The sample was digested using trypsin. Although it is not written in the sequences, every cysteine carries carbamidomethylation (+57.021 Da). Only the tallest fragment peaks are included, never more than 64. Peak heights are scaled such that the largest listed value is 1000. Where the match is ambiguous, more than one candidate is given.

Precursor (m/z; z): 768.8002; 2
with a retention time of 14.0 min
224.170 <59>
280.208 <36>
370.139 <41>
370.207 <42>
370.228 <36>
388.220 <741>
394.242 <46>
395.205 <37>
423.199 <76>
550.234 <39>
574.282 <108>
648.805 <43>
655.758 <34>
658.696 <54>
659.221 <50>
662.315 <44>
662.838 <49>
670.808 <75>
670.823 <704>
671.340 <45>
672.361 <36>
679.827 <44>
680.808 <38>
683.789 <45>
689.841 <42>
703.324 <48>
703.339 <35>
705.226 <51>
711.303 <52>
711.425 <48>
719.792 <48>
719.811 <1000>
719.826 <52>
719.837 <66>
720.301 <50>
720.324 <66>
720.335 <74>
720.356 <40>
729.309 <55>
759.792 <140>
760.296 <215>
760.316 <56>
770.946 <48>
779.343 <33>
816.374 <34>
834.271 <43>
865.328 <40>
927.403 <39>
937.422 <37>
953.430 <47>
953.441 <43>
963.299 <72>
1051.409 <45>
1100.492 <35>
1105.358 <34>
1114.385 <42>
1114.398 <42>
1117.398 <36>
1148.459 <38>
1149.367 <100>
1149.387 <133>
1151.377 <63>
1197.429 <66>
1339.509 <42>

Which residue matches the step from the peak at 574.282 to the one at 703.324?
Difference 129.042, in line with glutamate (E) (residue mass 129.043).

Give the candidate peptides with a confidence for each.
{"KLT(+79.97)S(+79.97)DEEGEPSGK": "confident, 99%"}

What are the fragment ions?
y4: 388.220
y6 +GE: 574.282
y7 +E: 703.324
y10 +S(+79.97)DE: 1114.398
b3 +KLT(+79.97): 423.199
b5 +S(+79.97)D: 705.226
b6 +E: 834.271
b7 +E: 963.299
b9 +GE: 1149.367
y4-18: 370.207
y11-98: 1197.429
y12-98^2+: 655.758
b7-98: 865.328
b9-98: 1051.409
b10-98: 1148.459
a3: 395.205
prec-98^2+: 719.811
prec-18^2+: 759.792
prec-17^2+: 760.296

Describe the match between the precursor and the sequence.
The calculated m/z equals 768.7970; accordingly, the error equals +4.2 ppm.

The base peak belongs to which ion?
m/z: 719.811 | Ion: prec-98^2+ | Description: the whole peptide after loss of phosphoric acid